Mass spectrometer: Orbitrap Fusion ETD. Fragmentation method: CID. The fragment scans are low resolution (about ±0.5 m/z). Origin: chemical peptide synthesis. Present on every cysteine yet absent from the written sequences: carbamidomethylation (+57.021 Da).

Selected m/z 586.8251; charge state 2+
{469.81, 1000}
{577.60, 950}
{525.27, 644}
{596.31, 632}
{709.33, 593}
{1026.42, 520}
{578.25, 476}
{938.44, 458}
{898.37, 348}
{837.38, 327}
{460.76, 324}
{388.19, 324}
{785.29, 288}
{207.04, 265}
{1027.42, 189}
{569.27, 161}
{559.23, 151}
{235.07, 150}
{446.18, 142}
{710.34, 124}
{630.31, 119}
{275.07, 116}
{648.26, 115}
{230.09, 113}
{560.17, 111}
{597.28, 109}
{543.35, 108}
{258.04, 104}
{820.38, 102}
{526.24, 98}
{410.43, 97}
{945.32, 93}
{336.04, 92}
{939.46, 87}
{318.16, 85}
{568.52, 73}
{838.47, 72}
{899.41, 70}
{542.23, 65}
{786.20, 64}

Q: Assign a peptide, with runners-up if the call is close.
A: SFTQLAHLQK (prob. 0.99)

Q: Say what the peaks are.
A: a2 207.04, b2 235.07, y2-17 258.04, y2 275.07, b3-18 318.16, b3 336.04, y3 388.19, b4-18 446.18, y8^2 469.81, y4 525.27, y4 M+1 526.24, y9^2 543.35, b5-18 559.23, precursor-18^2 577.60, y5 596.31, y5 M+1 597.28, b6-18 630.31, b6 648.26, y6 709.33, y6 M+1 710.34, b7 785.29, b7 M+1 786.20, y7-17 820.38, y7 837.38, y7 M+1 838.47, b8 898.37, b8 M+1 899.41, y8 938.44, y8 M+1 939.46, b9 1026.42, b9 M+1 1027.42

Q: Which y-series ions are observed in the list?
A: y2, y3, y4, y5, y6, y7, y8 and y9.

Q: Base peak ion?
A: It is y8^2 at m/z 469.81: the last 8 residues (TQLAHLQK), charge 2+.

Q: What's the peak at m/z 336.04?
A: m/z 336.04 corresponds to b3, i.e. the first 3 residues (SFT), charge 1+.

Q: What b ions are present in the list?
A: b2, b3, b6, b7, b8 and b9.